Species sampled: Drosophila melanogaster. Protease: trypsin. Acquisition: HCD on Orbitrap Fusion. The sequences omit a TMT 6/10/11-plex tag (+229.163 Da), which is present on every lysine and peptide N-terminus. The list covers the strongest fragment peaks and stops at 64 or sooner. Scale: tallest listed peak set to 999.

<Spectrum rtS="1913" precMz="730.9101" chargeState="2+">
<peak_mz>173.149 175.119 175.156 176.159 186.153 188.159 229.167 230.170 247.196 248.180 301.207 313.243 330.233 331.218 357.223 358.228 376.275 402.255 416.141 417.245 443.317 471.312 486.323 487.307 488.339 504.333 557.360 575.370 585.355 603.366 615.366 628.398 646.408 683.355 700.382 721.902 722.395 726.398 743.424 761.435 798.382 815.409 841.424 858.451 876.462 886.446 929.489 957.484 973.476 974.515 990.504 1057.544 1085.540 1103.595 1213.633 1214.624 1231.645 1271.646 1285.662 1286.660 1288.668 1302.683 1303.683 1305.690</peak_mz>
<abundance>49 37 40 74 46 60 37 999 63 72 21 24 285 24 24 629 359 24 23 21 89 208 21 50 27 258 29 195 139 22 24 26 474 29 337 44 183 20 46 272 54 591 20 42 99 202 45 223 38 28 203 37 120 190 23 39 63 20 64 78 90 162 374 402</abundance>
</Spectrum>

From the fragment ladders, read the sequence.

The precursor at m/z 730.9101, charge 2+, has a neutral mass of 1459.806 Da.

In the y series, reading runs from the C-terminus and begins at water plus a proton (19.018):
y1 376.275: +357.257 = K(+229.16)
y2 504.333: +128.058 = Q
y3 575.370: +71.037 = A
y4 646.408: +71.038 = A
y5 761.435: +115.027 = D
y6 876.462: +115.027 = D
y7 990.504: +114.042 = N
y8 1103.595: +113.091 = L/I
What remains between the final y ion and the whole peptide (MH+)? 357.22 = Q with the terminal +229.16

b series read N-terminus first; origin at a proton (1.007):
b1 358.228: +357.221 = Q with the terminal +229.16
b2 471.312: +113.084 = L/I
b3 585.355: +114.043 = N
b4 700.382: +115.027 = D
b5 815.409: +115.027 = D
b6 886.446: +71.037 = A
b7 957.484: +71.038 = A
b8 1085.540: +128.056 = Q
From the final b ion to the full peptide (MH+, water subtracted): 357.26 = K(+229.16)

The spectrum matches QLNDDAAQK, whose calculated mass is 1459.804 Da. Telling L from I takes more than these masses.

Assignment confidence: 99%
Marked peaks:
230.170,whole tag
330.233,a1
358.228,b1
376.275,y1
416.141,int(NDDA)
443.317,a2
471.312,b2
486.323,y2-H2O
487.307,y2-NH3
504.333,y2
557.360,a3
575.370,y3
585.355,b3
628.398,y4-H2O
646.408,y4
683.355,b4-NH3
700.382,b4
721.902,precursor-H2O++
722.395,precursor-NH3++
743.424,y5-H2O
761.435,y5
798.382,b5-NH3
815.409,b5
858.451,y6-H2O
876.462,y6
886.446,b6
929.489,a7
957.484,b7
973.476,y7-NH3
990.504,y7
1057.544,a8
1085.540,b8
1103.595,y8